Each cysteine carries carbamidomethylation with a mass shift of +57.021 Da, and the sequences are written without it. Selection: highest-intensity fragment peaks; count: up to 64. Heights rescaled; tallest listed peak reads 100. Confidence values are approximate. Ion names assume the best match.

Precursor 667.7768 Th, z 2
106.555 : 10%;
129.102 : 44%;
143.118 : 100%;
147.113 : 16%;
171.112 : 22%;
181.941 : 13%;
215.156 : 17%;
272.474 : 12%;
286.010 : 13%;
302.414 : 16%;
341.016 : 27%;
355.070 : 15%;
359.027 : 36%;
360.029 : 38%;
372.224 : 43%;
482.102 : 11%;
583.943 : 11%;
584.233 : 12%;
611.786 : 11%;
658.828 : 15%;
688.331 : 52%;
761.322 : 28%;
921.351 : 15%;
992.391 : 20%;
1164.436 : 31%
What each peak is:
* 129.102 = y1-H2O+
* 143.118 = a2+
* 147.113 = y1+
* 171.112 = b2+
* 372.224 = y3+
* 761.322 = y6+
* 921.351 = y7+
* 992.391 = y8+
* 1164.436 = y10+
Top candidate: GIGDACDNCPQK (secure, 99%)
Intensity explained: 51%
Bonds covered: 6 of 11
Protein match: Cartilage oligomeric matrix protein (COMP, P49747)
Peptide ends: one end was not made by the enzyme

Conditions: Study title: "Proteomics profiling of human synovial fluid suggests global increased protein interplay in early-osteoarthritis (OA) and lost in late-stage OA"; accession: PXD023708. Biological source: Homo sapiens. Recorded for this sample: material: synovial fluid; clinical group: knee osteoarthritis. The digestion used trypsin. The instrument was Q Exactive HF-X, and the fragmentation method was HCD.